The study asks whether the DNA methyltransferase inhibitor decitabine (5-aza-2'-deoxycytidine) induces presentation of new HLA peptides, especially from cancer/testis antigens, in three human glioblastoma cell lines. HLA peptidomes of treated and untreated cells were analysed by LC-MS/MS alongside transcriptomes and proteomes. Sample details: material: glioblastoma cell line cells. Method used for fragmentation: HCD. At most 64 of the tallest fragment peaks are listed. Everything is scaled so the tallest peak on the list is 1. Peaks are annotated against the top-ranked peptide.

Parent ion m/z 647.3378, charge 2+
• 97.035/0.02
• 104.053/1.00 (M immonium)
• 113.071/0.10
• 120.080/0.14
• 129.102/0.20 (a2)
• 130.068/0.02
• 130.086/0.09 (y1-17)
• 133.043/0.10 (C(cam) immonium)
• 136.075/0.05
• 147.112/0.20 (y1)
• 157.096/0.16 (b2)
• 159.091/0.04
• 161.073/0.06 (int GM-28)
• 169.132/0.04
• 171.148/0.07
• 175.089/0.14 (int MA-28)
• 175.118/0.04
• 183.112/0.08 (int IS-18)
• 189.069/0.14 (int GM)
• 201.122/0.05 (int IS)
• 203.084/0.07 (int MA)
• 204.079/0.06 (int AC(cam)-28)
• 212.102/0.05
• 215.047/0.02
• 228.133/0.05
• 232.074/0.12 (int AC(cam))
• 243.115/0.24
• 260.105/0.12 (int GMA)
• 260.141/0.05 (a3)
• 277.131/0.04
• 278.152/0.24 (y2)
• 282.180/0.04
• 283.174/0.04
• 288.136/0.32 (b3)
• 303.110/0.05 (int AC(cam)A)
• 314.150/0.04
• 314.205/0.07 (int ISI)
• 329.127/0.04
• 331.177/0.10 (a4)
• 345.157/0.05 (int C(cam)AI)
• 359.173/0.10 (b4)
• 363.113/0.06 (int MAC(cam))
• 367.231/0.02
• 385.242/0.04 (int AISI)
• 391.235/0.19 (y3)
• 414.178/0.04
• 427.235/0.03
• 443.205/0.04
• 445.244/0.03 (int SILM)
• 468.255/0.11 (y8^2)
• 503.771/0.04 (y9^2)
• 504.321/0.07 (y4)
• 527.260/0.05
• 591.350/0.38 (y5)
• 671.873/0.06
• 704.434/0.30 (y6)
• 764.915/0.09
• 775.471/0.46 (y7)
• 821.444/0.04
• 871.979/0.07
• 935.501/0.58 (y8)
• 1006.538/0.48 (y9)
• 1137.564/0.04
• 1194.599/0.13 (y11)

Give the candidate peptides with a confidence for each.
VGMAC(cam)AISILMK
Confidence: 99%
Competing matches: none found